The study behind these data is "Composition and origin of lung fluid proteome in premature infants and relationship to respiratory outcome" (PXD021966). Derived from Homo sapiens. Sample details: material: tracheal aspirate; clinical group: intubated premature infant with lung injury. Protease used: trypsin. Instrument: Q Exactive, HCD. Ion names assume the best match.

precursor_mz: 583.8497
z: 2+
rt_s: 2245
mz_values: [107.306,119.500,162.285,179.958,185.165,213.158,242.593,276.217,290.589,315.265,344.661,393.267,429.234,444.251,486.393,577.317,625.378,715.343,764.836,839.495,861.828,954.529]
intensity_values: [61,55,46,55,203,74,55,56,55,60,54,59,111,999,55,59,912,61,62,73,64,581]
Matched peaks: a2 185.165, b2 213.158, b4 429.234, y5 625.378, y7 839.495, y8 954.529
Putative IDs:
  LVDTLPQKPR - 0.90
Mods: none
Chemical formula: C52H91N15O15
Matched intensity: 51%
Bond coverage: 4 of 9
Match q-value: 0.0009
Protein match: Uteroglobin (SCGB1A1, P11684)
Residues: 65-74
Organism: Homo sapiens
Precursor neutral mass: 1165.685 Da
Stretches of unproven order: L1-V2, P6-R10